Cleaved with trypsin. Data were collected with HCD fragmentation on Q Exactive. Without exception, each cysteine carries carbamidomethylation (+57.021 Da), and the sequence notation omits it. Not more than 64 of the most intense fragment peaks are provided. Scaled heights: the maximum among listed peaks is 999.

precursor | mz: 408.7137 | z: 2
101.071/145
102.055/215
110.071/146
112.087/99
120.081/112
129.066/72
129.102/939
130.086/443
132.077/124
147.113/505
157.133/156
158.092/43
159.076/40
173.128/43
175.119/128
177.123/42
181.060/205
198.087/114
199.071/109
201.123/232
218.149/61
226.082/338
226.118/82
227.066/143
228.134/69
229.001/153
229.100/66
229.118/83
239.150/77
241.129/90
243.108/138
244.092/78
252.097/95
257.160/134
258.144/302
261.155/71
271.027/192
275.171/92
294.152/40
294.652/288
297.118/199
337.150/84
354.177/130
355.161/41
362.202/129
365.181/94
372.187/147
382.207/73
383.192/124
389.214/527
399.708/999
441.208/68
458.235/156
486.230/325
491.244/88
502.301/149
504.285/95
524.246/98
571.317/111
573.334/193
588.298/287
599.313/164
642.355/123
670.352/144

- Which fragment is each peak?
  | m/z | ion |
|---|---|
| 147.113 | y1 |
| 275.171 | y2 |
| 389.214 | y3 |
| 502.301 | y4 |
| 573.334 | y5 |
| 244.092 | b2 |
| 129.102 | y1-H2O |
| 130.086 | y1-NH3 |
| 257.160 | y2-H2O |
| 258.144 | y2-NH3 |
| 372.187 | y3-NH3 |
| 670.352 | y6-H2O |
| 226.082 | b2-H2O |
| 227.066 | b2-NH3 |
| 297.118 | b3-H2O |
| 524.246 | b5-H2O |
| 101.071 | a1 |
| 399.708 | p-H2O++ |
| 228.134 | internal IN |
| 243.108 | internal NQ |

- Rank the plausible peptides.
  QDAINQK
ID confidence: 99%

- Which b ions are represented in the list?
  b2.

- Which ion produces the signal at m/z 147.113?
  m/z: 147.113 | Ion: y1 | Description: the last residue (K), charge 1+

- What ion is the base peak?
  At m/z 399.708: p-H2O++, corresponding to the whole peptide after loss of water.